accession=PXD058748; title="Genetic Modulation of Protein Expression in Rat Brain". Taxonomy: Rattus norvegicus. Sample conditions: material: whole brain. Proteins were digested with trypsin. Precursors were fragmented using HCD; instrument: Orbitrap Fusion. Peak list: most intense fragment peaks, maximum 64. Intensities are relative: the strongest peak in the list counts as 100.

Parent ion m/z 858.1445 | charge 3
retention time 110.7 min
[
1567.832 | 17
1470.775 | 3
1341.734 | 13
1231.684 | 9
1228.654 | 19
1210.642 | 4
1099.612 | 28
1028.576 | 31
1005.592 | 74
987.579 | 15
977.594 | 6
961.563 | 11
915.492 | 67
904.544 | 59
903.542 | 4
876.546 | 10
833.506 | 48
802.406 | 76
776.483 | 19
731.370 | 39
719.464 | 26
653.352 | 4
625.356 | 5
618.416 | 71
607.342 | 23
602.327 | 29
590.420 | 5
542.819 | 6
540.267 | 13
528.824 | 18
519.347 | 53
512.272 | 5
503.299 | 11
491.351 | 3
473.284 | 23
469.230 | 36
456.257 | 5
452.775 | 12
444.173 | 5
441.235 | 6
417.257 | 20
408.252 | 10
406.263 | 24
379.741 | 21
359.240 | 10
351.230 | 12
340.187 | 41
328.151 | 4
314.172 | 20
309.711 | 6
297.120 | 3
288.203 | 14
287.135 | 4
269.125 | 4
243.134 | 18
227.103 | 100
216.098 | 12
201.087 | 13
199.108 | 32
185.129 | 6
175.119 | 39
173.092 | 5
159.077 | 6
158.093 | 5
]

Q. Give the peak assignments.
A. int(PE) at 227.103, y7 at 802.406, b8 at 1005.592, b3 at 618.416, y8 at 915.492, b7 at 904.544, b2 at 519.347, b6 at 833.506, int(PEL) at 340.187, y1 at 175.119, y6 at 731.370, int(PELE) at 469.230, int(TP) at 199.108, y9 at 1028.576, y5 at 602.327, y10 at 1099.612, b4 at 719.464, b1 at 406.263, y4 at 473.284, int(LEA) at 314.172, y11 at 1228.654, b5 at 776.483, int(EL) at 243.134, y14 at 1567.832, b8-H2O at 987.579, y2 at 288.203, int(EA) at 201.087, int(PELEA) at 540.267, y12 at 1341.734, int(TGG) at 216.098, a7 at 876.546, y3 at 359.240, b10 at 1231.684, a8 at 977.594, int(TPEL) at 441.235, int(TG) at 159.077, int(AL) at 185.129, y1-NH3 at 158.093, int(AT) at 173.092, int(AEEN) at 444.173, a3 at 590.420, y4-NH3 at 456.257, int(TPE) at 328.151, int(TGGA) at 287.135, y11-H2O at 1210.642, int(PELEAL) at 653.352, y13 at 1470.775, a2 at 491.351

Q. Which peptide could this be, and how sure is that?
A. [TMTpro]-TLVTGGATPELEALIAEENALR, 0.99